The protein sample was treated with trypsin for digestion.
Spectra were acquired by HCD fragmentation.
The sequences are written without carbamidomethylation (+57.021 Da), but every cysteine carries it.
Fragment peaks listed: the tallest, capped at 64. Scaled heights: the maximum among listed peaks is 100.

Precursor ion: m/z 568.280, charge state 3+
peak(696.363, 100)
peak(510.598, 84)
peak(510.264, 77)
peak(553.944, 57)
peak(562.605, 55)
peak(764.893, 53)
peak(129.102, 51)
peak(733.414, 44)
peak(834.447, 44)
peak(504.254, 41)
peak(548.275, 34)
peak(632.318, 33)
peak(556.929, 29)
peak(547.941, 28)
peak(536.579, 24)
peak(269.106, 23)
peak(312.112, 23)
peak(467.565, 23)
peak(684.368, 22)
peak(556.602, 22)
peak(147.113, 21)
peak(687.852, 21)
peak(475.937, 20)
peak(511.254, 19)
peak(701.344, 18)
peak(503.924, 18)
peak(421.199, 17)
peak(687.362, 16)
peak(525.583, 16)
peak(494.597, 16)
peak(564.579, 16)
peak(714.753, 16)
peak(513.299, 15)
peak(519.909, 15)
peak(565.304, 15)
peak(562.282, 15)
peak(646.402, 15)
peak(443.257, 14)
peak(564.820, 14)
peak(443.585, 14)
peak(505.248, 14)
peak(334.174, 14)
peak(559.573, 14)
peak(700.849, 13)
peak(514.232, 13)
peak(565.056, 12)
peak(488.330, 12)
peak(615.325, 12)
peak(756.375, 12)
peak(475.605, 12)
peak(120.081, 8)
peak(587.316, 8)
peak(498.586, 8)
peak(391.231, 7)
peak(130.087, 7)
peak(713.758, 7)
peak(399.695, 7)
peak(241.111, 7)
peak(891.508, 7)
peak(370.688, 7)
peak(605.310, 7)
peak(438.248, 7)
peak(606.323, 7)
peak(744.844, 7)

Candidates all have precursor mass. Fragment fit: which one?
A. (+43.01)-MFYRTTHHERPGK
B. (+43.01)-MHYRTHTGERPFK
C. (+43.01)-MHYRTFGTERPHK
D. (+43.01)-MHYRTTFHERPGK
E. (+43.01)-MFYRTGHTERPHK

Candidate B.

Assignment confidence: near certain
Peak annotations:
120.081	immonium F
129.102	y1-H2O
130.087	y1-NH3
147.113	y1
312.112	b2
391.231	y3
510.264	y12+++
510.598	y12+++ isotope
514.232	b8++
562.282	prec-H2O+++
562.605	prec-NH3+++
606.323	y10-NH3++
687.362	y11-H2O++
687.852	y11-NH3++
696.363	y11++
756.375	y12-NH3++
764.893	y12++
834.447	y7